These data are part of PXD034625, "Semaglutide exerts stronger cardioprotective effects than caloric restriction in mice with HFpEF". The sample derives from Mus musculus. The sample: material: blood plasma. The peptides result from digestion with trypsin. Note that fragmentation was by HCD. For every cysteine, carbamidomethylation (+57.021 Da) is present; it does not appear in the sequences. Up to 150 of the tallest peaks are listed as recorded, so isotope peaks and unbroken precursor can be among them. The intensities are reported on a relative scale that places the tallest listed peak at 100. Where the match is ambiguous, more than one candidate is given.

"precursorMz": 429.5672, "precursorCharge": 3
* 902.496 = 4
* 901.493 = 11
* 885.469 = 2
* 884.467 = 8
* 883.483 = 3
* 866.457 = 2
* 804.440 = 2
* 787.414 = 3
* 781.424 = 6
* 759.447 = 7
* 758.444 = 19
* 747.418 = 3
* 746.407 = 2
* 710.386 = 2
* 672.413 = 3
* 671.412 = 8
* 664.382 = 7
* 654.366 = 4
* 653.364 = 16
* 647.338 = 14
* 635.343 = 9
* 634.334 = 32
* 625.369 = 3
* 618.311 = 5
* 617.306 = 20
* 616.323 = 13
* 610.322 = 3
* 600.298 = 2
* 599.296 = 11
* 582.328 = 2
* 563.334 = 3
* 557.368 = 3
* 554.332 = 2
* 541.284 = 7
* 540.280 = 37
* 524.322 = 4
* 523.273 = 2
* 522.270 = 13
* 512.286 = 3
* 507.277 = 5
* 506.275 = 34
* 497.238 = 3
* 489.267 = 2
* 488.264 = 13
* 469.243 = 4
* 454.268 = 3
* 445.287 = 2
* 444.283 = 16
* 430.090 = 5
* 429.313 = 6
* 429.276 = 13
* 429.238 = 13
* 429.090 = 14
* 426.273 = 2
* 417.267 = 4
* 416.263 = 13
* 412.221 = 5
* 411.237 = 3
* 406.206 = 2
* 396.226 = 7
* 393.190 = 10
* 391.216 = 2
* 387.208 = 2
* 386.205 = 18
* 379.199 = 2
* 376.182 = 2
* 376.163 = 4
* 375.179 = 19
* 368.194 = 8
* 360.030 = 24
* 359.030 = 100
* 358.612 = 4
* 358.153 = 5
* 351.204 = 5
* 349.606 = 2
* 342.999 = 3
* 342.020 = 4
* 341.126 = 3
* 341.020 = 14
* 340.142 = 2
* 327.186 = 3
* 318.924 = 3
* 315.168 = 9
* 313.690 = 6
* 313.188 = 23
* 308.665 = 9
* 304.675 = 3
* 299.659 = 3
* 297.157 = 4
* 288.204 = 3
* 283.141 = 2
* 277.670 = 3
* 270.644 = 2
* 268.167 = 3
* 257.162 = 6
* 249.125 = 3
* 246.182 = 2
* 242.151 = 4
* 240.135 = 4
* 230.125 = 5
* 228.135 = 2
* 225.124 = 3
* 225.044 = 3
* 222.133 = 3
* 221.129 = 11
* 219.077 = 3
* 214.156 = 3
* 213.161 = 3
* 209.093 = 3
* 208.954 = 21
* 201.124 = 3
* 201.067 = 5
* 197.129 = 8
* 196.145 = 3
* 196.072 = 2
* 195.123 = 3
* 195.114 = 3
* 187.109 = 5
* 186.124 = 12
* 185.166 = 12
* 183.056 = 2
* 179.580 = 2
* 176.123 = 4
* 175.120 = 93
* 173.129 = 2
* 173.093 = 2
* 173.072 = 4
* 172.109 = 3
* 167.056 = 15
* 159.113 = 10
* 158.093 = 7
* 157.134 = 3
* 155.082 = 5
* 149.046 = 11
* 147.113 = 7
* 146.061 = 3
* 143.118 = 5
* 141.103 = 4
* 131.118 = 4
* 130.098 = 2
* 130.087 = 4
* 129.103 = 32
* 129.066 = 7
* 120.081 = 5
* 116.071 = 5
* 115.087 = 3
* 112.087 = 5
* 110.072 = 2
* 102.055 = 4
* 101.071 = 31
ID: AGKEPGLQIW[Dioxidation]R, 0.90
Calculated mass: 1285.6779 Da
Mass error: +1.5 ppm
Share of listed intensity explained: 43%
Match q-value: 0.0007
Stretches of unproven order: A1-G2
Labelled peaks: 175.120: y1, 540.280: b6, 506.275: y3, 634.334: y4, 101.071: a2, 617.306: y4-NH3, 375.179: y2-H2O, 386.205: b4, 653.364: b7, 616.323: y4-H2O, 488.264: y3-H2O, 522.270: b6-H2O, 901.493: y7, 393.190: y2, 315.168: int(GKE), 368.194: b4-H2O, 884.467: y7-NH3, 158.093: y1-NH3, 129.066: b2, 396.226: int(PGLQ), 541.284: b6 13C, 257.162: b3, 781.424: b8, 618.311: y4-NH3 13C, 507.277: y3 13C, 112.087: immonium R-NH3, 120.081: b3-H2O++, 412.221: int(GKEP), 902.496: y7 13C, 654.366: b7 13C, 297.157: int(GKE-H2O), 176.123: y1 13C, 102.055: immonium E, 376.163: y2-NH3, 240.135: b3-NH3, 268.167: int(PGL), 747.418: y5, 625.369: a7, 327.186: b7++, 512.286: a6, 787.414: y6-NH3, 804.440: y6, 885.469: y7-NH3 13C, 489.267: y3-H2O 13C, 523.273: b6-H2O 13C, 376.182: y2-H2O 13C, 270.644: b6++, 391.216: b8++, 387.208: b4 13C